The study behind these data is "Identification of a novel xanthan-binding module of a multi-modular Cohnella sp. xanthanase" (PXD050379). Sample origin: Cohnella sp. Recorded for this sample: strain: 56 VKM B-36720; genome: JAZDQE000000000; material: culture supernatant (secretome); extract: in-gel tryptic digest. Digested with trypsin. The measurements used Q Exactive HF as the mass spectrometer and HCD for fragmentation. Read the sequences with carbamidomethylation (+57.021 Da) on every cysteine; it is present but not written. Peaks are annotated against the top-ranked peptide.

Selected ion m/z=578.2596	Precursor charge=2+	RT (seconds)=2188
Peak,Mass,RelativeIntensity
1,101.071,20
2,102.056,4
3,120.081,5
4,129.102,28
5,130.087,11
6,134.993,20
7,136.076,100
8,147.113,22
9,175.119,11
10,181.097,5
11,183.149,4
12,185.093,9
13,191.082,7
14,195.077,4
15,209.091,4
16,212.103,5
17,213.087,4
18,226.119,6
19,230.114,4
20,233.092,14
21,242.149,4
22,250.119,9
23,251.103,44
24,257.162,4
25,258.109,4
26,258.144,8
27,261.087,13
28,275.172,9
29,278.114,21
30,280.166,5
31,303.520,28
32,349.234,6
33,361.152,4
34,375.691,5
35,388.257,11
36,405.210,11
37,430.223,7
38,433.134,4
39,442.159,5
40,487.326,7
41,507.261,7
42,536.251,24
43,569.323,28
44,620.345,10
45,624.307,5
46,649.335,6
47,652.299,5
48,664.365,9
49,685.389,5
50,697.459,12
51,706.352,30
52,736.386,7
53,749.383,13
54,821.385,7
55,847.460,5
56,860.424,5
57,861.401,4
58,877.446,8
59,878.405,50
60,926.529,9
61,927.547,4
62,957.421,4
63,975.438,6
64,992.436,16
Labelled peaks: y1 +R (175.119), y3 +TE (405.210), y4 +M (536.251), y5 +L (649.335), y6 +G (706.352), y7 +D (821.385), y8 +G (878.405), b2 +YN (278.114), b2-NH3 (261.087), b4-NH3 (433.134), a2 (250.119), imm. E (102.056), imm. Y (136.076)
Putative IDs:
1) YNGDGLMTER | secure
Mods: none
Calculated monoisotopic mass: 1154.5026 Da
Precursor mass error: +1.8 ppm
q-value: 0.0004
Protein: RHS repeat-associated core domain-containing protein (KB449_32005, A0ABT6TRX3)
Location: 1180-1189
Precursor neutral mass: 1154.505 Da